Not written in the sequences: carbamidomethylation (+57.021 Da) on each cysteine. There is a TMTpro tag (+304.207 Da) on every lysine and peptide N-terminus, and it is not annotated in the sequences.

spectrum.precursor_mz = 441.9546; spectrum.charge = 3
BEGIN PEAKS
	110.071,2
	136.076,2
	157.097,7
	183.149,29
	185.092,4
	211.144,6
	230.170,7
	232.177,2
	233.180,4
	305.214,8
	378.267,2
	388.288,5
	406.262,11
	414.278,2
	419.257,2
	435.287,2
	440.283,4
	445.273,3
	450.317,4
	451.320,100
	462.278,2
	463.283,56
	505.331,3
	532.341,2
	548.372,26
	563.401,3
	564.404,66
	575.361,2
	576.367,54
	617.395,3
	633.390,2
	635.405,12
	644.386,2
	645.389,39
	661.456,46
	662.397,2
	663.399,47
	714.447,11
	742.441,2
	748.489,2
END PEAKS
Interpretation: TGLSPLK
Confidence in the match: 0.99
Formula: C48[13C]14H108N10[15N]4O16
Precursor error: +0.1 ppm
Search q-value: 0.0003
Stretches of unproven order: none
Identified fragments:
BEGIN PEAKS
	110.071,2 none
	136.076,2 none
	157.097,7 SP-CO internal
	183.149,29 PL-CO internal
	185.092,4 SP internal
	211.144,6 PL internal
	230.170,7 none
	232.177,2 none
	233.180,4 none
	305.214,8 intact tag
	378.267,2 a1
	388.288,5 none
	406.262,11 b1
	414.278,2 none
	419.257,2 none
	435.287,2 a2
	440.283,4 none
	445.273,3 b2-H2O
	450.317,4 none
	451.320,100 y1
	462.278,2 none
	463.283,56 b2
	505.331,3 none
	532.341,2 none
	548.372,26 a3
	563.401,3 none
	564.404,66 y2
	575.361,2 none
	576.367,54 b3
	617.395,3 none
	633.390,2 none
	635.405,12 a4
	644.386,2 none
	645.389,39 b4-H2O
	661.456,46 y3
	662.397,2 none
	663.399,47 b4
	714.447,11 none
	742.441,2 b5-H2O
	748.489,2 y4
END PEAKS

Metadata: The sample comes from Rattus norvegicus. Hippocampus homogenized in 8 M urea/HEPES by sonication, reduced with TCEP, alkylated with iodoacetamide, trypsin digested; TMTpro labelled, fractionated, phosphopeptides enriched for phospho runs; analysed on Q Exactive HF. Sample conditions: material: hippocampus; time: young adult (8 weeks old at start); tmt mix: ethanol gavage and water gavage rats; fraction: 16. Proteolysis: trypsin. Spectra from Q Exactive HF.